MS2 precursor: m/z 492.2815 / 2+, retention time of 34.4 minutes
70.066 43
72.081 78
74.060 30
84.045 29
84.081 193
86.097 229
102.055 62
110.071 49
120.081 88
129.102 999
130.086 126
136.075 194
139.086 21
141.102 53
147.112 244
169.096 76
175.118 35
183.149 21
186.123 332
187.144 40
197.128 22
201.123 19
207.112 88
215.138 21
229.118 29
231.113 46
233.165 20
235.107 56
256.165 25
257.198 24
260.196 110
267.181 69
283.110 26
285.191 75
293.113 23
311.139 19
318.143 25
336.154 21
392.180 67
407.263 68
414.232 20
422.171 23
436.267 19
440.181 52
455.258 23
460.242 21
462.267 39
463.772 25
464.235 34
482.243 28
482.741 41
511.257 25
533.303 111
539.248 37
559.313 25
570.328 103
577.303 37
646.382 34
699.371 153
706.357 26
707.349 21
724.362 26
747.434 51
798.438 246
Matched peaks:
  147.112 y_1
  260.196 y_2
  407.263 y_3
  570.328 y_4
  699.371 y_5
  798.438 y_6
  463.772 y_7^2
  186.123 b_2
  285.191 b_3
  414.232 b_4
  577.303 b_5
  724.362 b_6
  129.102 y_1-H2O
  130.086 y_1-NH3
  455.258 y_7-NH3^2
  169.096 b_2-NH3
  267.181 b_3-H2O
  706.357 b_6-H2O
  257.198 a_3
  201.123 int. VE-CO
  229.118 int. VE
  293.113 int. EY
  311.139 int. YF
  392.180 int. VEY
  422.171 int. EYF-H2O
  440.181 int. EYF
  539.248 int. VEYF
  72.081 imm(V)
  84.045 imm(E-H2O)
  84.081 imm(K-NH3)
  86.097 imm(L/I)
  102.055 imm(E)
  120.081 imm(F)
  136.075 imm(Y)
Top candidate: GKVEYFLK (prob. 99%)
PTMs: none | Formula: C48H74N10O12 | Precursor mass error: -0.3 ppm | Share of listed intensity explained: 78% | Cleavages seen: 7 of 7 | Order not fixed by the main ion series: none

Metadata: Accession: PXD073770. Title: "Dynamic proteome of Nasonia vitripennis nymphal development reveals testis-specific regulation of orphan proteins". The sample is from Nasonia vitripennis. The digestion used trypsin. Which instrument? Q Exactive HF.